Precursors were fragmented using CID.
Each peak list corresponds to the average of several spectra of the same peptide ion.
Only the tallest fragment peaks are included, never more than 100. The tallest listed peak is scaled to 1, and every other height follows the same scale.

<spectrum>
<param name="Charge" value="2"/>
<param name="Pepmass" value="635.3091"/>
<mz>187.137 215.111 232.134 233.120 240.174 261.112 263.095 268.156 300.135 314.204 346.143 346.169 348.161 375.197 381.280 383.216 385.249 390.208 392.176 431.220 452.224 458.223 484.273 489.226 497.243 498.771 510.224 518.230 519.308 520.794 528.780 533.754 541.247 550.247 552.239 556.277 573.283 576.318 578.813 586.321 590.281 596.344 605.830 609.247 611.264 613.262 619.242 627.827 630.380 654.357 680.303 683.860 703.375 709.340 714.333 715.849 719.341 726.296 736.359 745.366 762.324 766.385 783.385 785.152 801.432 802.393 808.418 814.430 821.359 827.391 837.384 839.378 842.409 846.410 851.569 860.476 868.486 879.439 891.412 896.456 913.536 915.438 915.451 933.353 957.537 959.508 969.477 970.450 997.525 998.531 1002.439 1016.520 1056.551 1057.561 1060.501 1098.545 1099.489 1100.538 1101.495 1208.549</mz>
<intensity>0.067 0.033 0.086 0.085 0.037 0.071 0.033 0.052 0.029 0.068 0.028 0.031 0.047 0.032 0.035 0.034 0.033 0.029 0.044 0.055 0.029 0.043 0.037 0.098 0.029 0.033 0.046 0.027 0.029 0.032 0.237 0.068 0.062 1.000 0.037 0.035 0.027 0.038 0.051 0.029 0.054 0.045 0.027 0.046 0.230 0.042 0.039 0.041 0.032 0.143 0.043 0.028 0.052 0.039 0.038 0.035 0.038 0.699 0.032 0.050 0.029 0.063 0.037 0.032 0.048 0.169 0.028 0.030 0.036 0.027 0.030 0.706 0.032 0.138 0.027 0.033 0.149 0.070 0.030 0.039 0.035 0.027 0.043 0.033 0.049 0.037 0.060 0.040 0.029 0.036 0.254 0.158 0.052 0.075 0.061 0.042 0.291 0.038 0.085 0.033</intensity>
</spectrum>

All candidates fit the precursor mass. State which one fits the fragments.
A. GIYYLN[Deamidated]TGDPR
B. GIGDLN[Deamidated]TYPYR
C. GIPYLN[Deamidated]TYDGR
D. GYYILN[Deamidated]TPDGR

C, GIPYLN[Deamidated]TYDGR. Match counts for b and y ions: 3 for A, 2 for B, 10 for C and 2 for D.

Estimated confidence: 99%
Annotation: 215.111 [y2-NH3+] | 232.134 [y2+] | 268.156 [b3+] | 392.176 [int. YLN[Deamidated]] | 431.220 [b4+] | 489.226 [int. PYLN[Deamidated]] | 510.224 [y4+] | 541.247 [y9-H2O++] | 550.247 [y9++] | 590.281 [int. PYLN[Deamidated]T] | 611.264 [y5+] | 726.296 [y6+] | 821.359 [y7-H2O+] | 839.378 [y7+] | 1002.439 [y8+] | 1099.489 [y9+]